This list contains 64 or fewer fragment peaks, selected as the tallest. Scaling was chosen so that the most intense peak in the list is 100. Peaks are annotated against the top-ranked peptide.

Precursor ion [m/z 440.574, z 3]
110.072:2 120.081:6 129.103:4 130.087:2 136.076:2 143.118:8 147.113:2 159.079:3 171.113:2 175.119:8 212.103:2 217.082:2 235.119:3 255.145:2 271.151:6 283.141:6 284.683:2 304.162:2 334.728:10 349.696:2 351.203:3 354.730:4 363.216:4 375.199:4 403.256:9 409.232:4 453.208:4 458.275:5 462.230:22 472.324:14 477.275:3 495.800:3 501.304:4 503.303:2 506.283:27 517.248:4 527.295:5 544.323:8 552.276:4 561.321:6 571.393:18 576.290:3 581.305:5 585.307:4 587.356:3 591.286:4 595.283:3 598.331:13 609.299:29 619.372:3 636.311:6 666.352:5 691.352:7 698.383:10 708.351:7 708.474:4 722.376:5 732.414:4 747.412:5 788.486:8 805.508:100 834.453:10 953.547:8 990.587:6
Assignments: y5 at 609.30, y4 at 462.23, b6 at 598.33, y1 at 175.12, imm. F at 120.08, b5 at 527.30, b6-NH3 at 581.31, y3 at 375.20, y5-H2O at 591.29, y2 at 304.16, b5-H2O²⁺ at 255.15
Peptide call: KNLNGAIFSAER (0.99)
Mods: none
Formula: C57H94N18O18
Explained intensity: 21%
Bonds covered: 7 of 11
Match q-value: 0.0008
Measured neutral mass: 1318.700 Da

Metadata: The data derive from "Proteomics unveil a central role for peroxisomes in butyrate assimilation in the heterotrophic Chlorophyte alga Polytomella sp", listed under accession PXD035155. This one is from Polytomella sp. SAG 198.80. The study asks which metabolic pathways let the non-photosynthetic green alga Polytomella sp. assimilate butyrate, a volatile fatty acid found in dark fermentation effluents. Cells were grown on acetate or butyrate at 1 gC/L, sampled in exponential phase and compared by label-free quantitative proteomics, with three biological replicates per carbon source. Conditions of this sample: strain: SAG 198.80; material: cells; medium: HAP medium with acetate (1 gC/L); time: exponential growth phase. Protein cleavage by trypsin. Measurements were performed with Q Exactive HF as the instrument.